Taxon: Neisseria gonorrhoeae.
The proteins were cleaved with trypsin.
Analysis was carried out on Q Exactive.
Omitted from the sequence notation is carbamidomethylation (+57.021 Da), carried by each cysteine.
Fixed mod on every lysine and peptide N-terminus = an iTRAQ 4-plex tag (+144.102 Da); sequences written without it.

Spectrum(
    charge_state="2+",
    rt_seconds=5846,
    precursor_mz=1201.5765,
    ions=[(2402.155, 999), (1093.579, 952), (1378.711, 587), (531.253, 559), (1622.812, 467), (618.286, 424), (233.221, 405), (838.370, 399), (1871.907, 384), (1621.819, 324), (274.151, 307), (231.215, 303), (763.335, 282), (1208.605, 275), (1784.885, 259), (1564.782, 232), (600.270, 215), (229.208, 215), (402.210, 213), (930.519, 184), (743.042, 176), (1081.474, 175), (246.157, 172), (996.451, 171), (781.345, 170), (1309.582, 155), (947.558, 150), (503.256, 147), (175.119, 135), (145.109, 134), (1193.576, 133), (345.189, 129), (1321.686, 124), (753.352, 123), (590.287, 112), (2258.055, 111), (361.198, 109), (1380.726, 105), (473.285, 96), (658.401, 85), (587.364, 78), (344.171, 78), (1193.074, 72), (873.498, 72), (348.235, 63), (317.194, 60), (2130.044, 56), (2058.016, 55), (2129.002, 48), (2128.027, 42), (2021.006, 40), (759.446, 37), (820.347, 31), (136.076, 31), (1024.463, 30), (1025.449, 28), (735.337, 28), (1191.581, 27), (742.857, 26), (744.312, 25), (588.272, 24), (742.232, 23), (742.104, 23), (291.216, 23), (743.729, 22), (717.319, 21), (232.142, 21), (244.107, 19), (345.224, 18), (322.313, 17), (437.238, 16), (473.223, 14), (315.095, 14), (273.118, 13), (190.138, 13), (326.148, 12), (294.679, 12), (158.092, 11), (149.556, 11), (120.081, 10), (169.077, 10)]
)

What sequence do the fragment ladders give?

The 2+ precursor at m/z 1201.5765 corresponds to a neutral mass of 2401.138 Da.

y ions in order from the C-terminus, measured from water plus a proton (19.018):
y1 175.119: +156.101 = R
y2 361.198: +186.079 = W
y4 587.364: +226.166 = a mass that would fit L/I + L/I
y5 658.401: +71.037 = A
y6 759.446: +101.045 = T
y7 873.498: +114.052 = N
y8 930.519: +57.021 = G
y9 1093.579: +163.060 = Y
y10 1208.605: +115.026 = D
y11 1321.686: +113.081 = L/I
y12 1378.711: +57.025 = G
y13 1564.782: +186.071 = W
y14 1621.819: +57.037 = G
y15 1784.885: +163.066 = Y
y16 1871.907: +87.022 = S
y? 2129.002: +257.095 = a gap (could be C(+57.02) + P, or E + Q, in either order)
The gap from the last y ion to the whole peptide (MH+) is 273.14, which corresponds to E with the terminal +144.10

We read the b series from the N-terminus, starting from a proton (1.007):
b1 274.151: +273.144 = E with the terminal +144.10
b2 345.189: +71.038 = A
b3 402.210: +57.021 = G
b4 531.253: +129.043 = E
b5 618.286: +87.033 = S
b6 781.345: +163.059 = Y
b7 838.370: +57.025 = G
b8 1024.463: +186.093 = W
b9 1081.474: +57.011 = G
b11 1309.582: +228.108 = a gap (could be D + L/I, or E + V, or M + P, in either order)

Combined: EAGESYGWGLDYGNTA[226.166 Da]WR. These steps give only the mass of each gap. Read L as L or I.

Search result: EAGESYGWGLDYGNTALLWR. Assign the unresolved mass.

- LL: calculated 226.168, observed 226.166
Calculated mass 2401.146 Da; observed 2401.138 Da.

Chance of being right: 99%
Annotation: 175.119 [y1] | 361.198 [y2] | 587.364 [y4] | 658.401 [y5] | 759.446 [y6] | 873.498 [y7] | 930.519 [y8] | 1093.579 [y9] | 1208.605 [y10] | 1321.686 [y11] | 1378.711 [y12] | 1564.782 [y13] | 1621.819 [y14] | 1784.885 [y15] | 1871.907 [y16] | 2129.002 [y19] | 274.151 [b1] | 345.189 [b2] | 402.210 [b3] | 531.253 [b4] | 618.286 [b5] | 781.345 [b6] | 838.370 [b7] | 1024.463 [b8] | 1081.474 [b9] | 1309.582 [b11] | 158.092 [y1-NH3] | 344.171 [y2-NH3] | 1191.581 [y10-NH3] | 600.270 [b5-H2O] | 763.335 [b6-H2O] | 820.347 [b7-H2O] | 246.157 [a1] | 317.194 [a2] | 503.256 [a4] | 590.287 [a5] | 753.352 [a6] | 996.451 [a8] | 1193.074 [precursor-NH3++] | 2402.155 [precursor] | 244.107 [internal GW] | 273.118 [internal GNT] | 136.076 [Imm-Y] | 145.109 [tag ion] | 1193.576 [precursor-NH3++ iso1] | 1622.812 [y14 iso1]